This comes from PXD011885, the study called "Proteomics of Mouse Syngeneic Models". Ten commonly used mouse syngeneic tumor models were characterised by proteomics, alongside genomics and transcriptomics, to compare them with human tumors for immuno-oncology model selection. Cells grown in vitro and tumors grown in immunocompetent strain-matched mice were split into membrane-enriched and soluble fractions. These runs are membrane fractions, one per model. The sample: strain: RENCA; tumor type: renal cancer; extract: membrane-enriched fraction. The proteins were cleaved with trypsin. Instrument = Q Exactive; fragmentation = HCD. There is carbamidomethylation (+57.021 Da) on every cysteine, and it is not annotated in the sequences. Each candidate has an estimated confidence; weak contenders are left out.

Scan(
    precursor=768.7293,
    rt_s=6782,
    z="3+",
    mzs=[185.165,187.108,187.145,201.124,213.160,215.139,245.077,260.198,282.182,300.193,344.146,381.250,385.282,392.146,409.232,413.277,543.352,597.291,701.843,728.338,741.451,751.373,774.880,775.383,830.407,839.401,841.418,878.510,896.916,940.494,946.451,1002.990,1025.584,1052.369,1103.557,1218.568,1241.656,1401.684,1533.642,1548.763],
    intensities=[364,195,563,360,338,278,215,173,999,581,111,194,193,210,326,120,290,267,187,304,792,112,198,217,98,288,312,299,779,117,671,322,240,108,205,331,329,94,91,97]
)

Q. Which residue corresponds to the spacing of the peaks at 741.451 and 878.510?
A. The two peaks differ by 137.059; this matches histidine (H), residue mass 137.059.

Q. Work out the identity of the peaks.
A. y2 +LK (260.198), y5 +PSV (543.352), y7 +PT (741.451), y8 +H (878.510), y9 +F (1025.584), y11 +SE (1241.656), y12 +C (1401.684), y13 +F (1548.763), y13^2 (774.880), y14^2 +E (839.401), y15^2 +D (896.916), y16^2 +V (946.451), y17^2 +L (1002.990), b2 +LS (201.124), b3 +V (300.193), b4 +L (413.277), y4-NH3^2 (215.139), b3-H2O (282.182), a4 (385.282), int(VL-CO) (185.165), int(SV) (187.108), int(VL) (213.160), int(DE) (245.077), int(VDE) (344.146), int(DEF) (392.146), y13^2 iso1 (775.383)

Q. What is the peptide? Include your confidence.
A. LSVLVDEFCSEFHPTPSVLK
Match probability: 99%

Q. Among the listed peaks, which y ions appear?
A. y2, y5, y7, y8, y9, y11, y12, y13, y14, y15, y16 and y17.